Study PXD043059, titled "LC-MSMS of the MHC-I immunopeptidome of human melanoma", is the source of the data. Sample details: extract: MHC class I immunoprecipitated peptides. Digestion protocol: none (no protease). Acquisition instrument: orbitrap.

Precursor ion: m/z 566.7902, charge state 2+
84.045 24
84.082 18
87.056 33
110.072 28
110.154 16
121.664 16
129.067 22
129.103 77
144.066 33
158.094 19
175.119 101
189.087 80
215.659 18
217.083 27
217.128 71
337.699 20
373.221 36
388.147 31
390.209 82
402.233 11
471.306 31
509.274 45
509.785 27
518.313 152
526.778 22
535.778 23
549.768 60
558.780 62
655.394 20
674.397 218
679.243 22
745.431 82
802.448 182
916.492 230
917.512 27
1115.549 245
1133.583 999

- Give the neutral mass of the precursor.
  1131.566 Da; that is (m/z − 1.00728) times 2.

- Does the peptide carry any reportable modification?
  No reportable modification.

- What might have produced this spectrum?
  - DTNGAGVKSQR, 99%

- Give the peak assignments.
  175.119 [y1] | 390.209 [y3] | 518.313 [y4] | 674.397 [y6] | 337.699 [y6^2+] | 745.431 [y7] | 373.221 [y7^2+] | 802.448 [y8] | 916.492 [y9] | 509.274 [y10^2+] | 217.083 [b2] | 388.147 [b4] | 158.094 [y1-NH3] | 189.087 [a2] | 129.067 [int. GA] | 84.045 [immonium Q-NH3] | 84.082 [immonium K-NH3] | 87.056 [immonium N]

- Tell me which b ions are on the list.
  b2 and b4.

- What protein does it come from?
  Leucine zipper protein 1 (LUZP1, Q86V48), residues 732 to 742.